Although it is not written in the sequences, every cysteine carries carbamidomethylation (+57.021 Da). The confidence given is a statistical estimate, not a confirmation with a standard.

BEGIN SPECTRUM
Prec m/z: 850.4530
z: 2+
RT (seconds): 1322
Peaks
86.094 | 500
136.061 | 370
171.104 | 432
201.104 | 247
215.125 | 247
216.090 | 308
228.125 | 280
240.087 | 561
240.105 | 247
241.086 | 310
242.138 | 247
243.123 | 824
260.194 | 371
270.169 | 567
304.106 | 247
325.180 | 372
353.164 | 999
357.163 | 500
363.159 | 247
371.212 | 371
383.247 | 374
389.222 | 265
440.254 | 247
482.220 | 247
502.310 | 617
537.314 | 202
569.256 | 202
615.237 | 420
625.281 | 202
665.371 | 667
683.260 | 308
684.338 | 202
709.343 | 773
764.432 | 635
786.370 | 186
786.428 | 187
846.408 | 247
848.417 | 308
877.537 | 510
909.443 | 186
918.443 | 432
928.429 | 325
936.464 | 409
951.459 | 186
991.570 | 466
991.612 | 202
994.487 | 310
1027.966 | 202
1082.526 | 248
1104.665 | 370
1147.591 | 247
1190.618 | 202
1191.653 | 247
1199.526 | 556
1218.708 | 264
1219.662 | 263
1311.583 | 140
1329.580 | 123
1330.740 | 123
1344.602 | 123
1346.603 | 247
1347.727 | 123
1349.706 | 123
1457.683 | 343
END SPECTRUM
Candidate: (pyro)-QQLENLNIVYLELK
Probability correct: 0.99
Theoretical neutral mass: 1698.9192 Da | Intensity explained: 42% | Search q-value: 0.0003 | Precursor neutral mass: 1698.891 Da
Annotated peaks: 353.164 (b3), 709.343 (b6), 665.371 (y5), 764.432 (y6), 502.310 (y4), 877.537 (y7), 86.094 (imm L/I), 991.570 (y8), 918.443 (b8-18), 936.464 (b8), 325.180 (a3), 260.194 (y2), 371.212 (y3-18), 1104.665 (y9), 389.222 (y3), 1218.708 (y10), 240.105 (b2), 482.220 (b4), 786.428 (y13-17^2), 1330.740 (y11-17), 1347.727 (y11)

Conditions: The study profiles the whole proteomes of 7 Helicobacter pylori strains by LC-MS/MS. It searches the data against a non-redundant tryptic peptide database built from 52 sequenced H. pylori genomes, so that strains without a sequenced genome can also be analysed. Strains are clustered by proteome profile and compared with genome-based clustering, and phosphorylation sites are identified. Conditions of this sample: organism: Helicobacter pylori. Protease: trypsin.